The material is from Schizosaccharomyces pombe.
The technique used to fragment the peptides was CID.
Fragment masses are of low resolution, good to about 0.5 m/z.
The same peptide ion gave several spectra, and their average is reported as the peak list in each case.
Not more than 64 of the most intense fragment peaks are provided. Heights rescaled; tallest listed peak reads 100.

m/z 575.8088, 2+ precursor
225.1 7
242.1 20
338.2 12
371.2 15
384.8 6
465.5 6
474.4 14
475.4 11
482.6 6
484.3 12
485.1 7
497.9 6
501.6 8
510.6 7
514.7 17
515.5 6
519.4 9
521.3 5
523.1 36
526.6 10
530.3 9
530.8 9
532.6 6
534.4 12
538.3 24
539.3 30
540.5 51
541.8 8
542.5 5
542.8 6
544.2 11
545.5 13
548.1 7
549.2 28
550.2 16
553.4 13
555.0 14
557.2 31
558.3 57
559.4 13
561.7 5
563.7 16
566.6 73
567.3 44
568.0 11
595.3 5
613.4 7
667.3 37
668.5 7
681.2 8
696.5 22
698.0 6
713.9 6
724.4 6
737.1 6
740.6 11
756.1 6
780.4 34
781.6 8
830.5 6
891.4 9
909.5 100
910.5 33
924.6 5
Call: LQEIESLYR
Estimated probability: 0.99
Molecular formula: C51H83N13O17
Explained intensity: 38%
Fragment matches: 225.1 b2-17, 242.1 b2, 338.2 y2, 371.2 b3, 484.3 b4, 519.4 y8^2, 521.3 y4-17, 538.3 y4, 566.6 parent-18^2, 595.3 b5-18, 613.4 b5, 667.3 y5, 780.4 y6, 781.6 y6 iso1, 909.5 y7, 910.5 y7 iso1